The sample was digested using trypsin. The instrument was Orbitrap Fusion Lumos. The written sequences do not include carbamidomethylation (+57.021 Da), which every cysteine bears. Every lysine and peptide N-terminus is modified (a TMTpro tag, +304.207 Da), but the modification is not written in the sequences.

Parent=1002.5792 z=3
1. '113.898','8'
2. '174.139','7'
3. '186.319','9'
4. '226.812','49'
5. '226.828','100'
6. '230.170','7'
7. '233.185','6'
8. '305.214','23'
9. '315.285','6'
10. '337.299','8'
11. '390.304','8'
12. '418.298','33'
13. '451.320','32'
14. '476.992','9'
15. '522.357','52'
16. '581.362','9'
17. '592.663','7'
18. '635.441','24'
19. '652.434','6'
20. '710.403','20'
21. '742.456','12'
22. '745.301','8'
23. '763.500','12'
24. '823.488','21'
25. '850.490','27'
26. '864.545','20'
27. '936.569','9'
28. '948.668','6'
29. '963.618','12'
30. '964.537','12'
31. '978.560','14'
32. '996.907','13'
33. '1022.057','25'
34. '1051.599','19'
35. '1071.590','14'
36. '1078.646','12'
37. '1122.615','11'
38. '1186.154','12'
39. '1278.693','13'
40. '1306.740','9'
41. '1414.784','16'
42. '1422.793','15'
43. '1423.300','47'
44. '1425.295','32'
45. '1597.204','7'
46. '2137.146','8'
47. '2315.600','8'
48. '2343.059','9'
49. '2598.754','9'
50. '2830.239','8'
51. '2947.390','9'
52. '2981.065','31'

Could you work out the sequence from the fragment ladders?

Given a precursor m/z of 1002.5792 and a charge of 3+, the neutral mass equals 3004.716 Da.

y series (read from the C-terminus; start 19.018, water plus a proton):
y1 451.320: +432.302 = K(+304.21)
y2 522.357: +71.037 = A
y3 635.441: +113.084 = L/I
y4 763.500: +128.059 = Q
y5 864.545: +101.045 = T
y6 963.618: +99.073 = V
y7 1078.646: +115.028 = D
y9 1306.740: +228.094 = maybe D + L/I, or E + V, or M + P, or N + N; order not shown
Whole peptide (MH+) minus the last y ion: 1698.98 = an unresolved gap

Take a proton (1.007) as the start and read the b series from the N-terminus:
b1 418.298: +417.291 = L/I with the terminal +304.21
b2 581.362: +163.064 = Y
b3 710.403: +129.041 = E
b4 823.488: +113.085 = L/I
b5 936.569: +113.081 = L/I
b6 1051.599: +115.030 = D

Between the cleavages of b 1051.599 and y 1306.740, by the precursor mass: 648.39 = an unresolved gap

What the steps support is LYELLD[gap 648.39][gap 228.094]DVTQLAK; they leave the rest open. Mass does not tell L from I, so L stands for either.

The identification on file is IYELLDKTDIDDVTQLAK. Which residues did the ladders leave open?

648.39 = K(tmtpro)TD (calculated 648.377)
228.094 = ID (calculated 228.111)
Whole peptide: calculated 3004.715 Da, measured 3004.716.

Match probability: 99%
Peak assignments:
  305.214 intact tag
  390.304 a1
  418.298 b1
  451.320 y1
  522.357 y2
  581.362 b2
  635.441 y3
  710.403 b3
  742.456 b7++
  763.500 y4
  823.488 b4
  850.490 b9++
  864.545 y5
  936.569 b5
  963.618 y6
  964.537 b11++
  996.907 prec-NH3+++
  1022.057 b12++
  1051.599 b6
  1071.590 b13++
  1078.646 y7
  1186.154 b15++
  1306.740 y9